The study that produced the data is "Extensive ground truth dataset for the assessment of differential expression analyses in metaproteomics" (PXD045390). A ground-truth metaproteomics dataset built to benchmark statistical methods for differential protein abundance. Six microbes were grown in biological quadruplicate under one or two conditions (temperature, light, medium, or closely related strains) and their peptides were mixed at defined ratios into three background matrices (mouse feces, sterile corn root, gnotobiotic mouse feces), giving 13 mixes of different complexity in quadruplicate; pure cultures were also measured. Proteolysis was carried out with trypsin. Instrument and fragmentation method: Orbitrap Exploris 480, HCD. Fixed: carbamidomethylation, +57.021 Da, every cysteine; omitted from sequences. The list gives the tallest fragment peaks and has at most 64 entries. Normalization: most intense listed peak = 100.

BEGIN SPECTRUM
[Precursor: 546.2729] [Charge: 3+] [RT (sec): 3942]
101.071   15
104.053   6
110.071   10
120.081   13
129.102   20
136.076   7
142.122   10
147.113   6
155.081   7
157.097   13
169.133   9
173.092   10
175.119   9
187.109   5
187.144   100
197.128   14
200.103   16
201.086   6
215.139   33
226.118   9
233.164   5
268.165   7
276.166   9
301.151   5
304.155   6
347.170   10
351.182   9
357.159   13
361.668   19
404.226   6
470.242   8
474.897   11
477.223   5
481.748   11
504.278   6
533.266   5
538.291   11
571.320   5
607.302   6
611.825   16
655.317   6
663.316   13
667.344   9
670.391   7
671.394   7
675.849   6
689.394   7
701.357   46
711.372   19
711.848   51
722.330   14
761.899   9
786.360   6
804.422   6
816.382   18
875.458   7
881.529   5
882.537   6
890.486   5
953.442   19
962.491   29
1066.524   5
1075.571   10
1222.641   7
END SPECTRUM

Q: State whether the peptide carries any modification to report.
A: No, none to report.

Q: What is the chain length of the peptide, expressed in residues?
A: It contains 16 residues.

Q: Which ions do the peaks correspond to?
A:
| m/z | ion |
|---|---|
| 104.053 | imm M |
| 110.071 | imm H |
| 155.081 | int. PG |
| 173.092 | int. AE-CO |
| 175.119 | y_1 |
| 187.144 | a_2 |
| 197.128 | b_2-H2O |
| 201.086 | int. AE |
| 215.139 | b_2 |
| 226.118 | int. PGA |
| 268.165 | int. LPG |
| 351.182 | y_7++ |
| 357.159 | int. PGAM |
| 404.226 | y_4 |
| 470.242 | int. PGAMI |
| 474.897 | y_14+++ |
| 477.223 | y_9++ |
| 533.266 | y_5 |
| 607.302 | int. PGAMIH |
| 663.316 | y_13++ |
| 701.357 | y_7 |
| 711.848 | y_14++ |
| 816.382 | y_8 |
| 953.442 | y_9 |
| 1066.524 | y_10 |

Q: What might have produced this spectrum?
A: TLPGAMIHDPAEAASR, 99%